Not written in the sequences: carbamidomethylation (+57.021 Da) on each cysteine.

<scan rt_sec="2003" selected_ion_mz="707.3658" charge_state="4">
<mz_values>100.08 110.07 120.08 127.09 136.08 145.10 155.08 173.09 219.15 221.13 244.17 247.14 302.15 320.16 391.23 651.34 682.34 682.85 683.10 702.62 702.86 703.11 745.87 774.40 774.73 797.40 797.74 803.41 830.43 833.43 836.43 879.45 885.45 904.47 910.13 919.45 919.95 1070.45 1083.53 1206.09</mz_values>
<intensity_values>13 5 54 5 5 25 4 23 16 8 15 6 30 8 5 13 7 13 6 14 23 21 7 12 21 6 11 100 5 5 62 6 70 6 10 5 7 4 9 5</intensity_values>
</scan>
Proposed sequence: ATFVSSVRPESSRLPEGSSGLSSYTPK
Est. probability: 90%
Competing matches: none in contention
PTMs: none
Chemical formula: C122H196N34O43
Error: +5.1 ppm
Intensity explained: 77%
Bond coverage: 9 of 26
Species: Homo sapiens
Order not fixed by the main ion series: A1-T2, S6-S11, S12-R13, L14-E16, G17-L21, S22-T25, P26-K27
Peak assignments: y2 at 244.17 | y6 at 682.34 | y11 at 1083.53 | y16++ at 833.43 | y22+++ at 774.40 | y23+++ at 803.41 | y24+++ at 836.43 | y25+++ at 885.45 | b2 at 173.09 | b3 at 320.16 | b13++ at 702.86 | b2-H2O at 155.08 | b3-H2O at 302.15 | a2 at 145.10 | parent-NH3++++ at 703.11 | internal FV-CO at 219.15 | internal FV at 247.14 | imm F at 120.08 | imm Y at 136.08 | y22+++ 13C at 774.73

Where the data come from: Organism(s): Homo sapiens. Sample conditions: strain: U2OS; material: cells; method: Q Exactive HF; fraction: F6. The peptides result from digestion with trypsin. The spectra were recorded with HCD fragmentation.